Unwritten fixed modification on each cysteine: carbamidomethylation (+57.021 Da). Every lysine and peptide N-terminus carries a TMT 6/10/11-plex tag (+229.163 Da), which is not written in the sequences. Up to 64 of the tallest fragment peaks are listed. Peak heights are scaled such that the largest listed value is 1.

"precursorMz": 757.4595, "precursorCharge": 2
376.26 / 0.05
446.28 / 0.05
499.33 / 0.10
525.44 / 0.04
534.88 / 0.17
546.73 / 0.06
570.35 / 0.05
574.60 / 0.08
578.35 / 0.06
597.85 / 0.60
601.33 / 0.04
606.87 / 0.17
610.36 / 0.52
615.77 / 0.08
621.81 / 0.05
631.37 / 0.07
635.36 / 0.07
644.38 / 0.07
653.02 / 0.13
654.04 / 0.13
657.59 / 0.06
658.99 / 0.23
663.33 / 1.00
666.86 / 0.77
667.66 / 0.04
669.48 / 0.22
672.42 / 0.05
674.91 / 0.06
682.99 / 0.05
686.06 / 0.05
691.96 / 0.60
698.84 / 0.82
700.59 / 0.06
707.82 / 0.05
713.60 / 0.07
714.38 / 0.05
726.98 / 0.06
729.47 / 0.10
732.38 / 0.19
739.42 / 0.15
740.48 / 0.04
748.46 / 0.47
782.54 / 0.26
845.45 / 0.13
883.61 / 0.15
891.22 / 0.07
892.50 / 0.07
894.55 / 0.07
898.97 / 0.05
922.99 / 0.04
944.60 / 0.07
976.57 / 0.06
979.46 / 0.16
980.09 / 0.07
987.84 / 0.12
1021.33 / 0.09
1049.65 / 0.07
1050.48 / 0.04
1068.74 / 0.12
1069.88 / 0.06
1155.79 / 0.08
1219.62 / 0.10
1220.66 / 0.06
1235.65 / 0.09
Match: GLVAVITGGASGLGL
Certainty: 0.99
Runners-up: none in contention
Modifications: only the fixed ones | Error: -2.2 ppm | Share of listed intensity explained: 20% | Cleavages seen: 7 of 14 | Specificity: one end was not made by the enzyme | Residues the ladder does not order: G1-V3, G8-A10, G12-L15
Ions assigned:
446.28,y5
631.37,y8
732.38,y9
845.45,y10
944.60,y11
499.33,b3
570.35,b4
669.48,b5
782.54,b6
883.61,b7
1068.74,b10
1155.79,b11
748.46,parent-18^2
1069.88,b10 M+1

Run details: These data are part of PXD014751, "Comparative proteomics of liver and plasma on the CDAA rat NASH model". The sample analysed here came from Rattus norvegicus. Recorded for this sample: strain: Han Wistar (RjHan:WI); time: 12 weeks on diet; diet: CDAA and CSAA animals mixed in one TMT plex. Digestion enzyme: trypsin. The fragmentation method was CID, and the measurements were made on Orbitrap Fusion Lumos. Fragment masses are of low resolution, good to about 0.5 m/z.